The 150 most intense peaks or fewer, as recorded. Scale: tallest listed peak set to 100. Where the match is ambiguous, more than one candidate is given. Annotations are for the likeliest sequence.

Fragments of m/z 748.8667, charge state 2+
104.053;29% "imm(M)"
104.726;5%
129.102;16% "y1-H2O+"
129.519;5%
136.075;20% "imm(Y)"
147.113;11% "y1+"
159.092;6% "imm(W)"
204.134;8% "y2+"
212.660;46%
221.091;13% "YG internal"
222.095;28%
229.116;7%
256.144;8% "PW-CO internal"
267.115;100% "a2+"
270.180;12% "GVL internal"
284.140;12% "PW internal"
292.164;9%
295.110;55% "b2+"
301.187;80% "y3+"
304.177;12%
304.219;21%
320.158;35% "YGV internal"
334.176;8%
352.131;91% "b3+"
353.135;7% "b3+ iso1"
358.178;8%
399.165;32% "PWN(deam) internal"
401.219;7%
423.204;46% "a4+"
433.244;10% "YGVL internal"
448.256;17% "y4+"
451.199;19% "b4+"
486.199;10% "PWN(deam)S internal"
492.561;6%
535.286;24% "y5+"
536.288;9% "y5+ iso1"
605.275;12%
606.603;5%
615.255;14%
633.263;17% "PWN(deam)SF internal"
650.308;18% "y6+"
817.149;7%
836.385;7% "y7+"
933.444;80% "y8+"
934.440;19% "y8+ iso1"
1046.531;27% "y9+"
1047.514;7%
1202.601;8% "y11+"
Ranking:
1. MYGVLPWN(deam)SFPGK, near certain, 99%
Mods: deamidation on N8; Error: +1.3 ppm; Share of listed intensity explained: 80%; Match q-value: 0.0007; Source protein: Myelin proteolipid protein (PLP1, A0A8I3WNS3); Residues the ladder does not order: M1-Y2

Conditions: Organisms in this study: Callithrix jacchus and Mus musculus. Experimental condition: health: normal; time: adult; extract: postsynaptic density fraction. Protease used: trypsin. Which instrument and fragmentation? Q Exactive HF-X and HCD.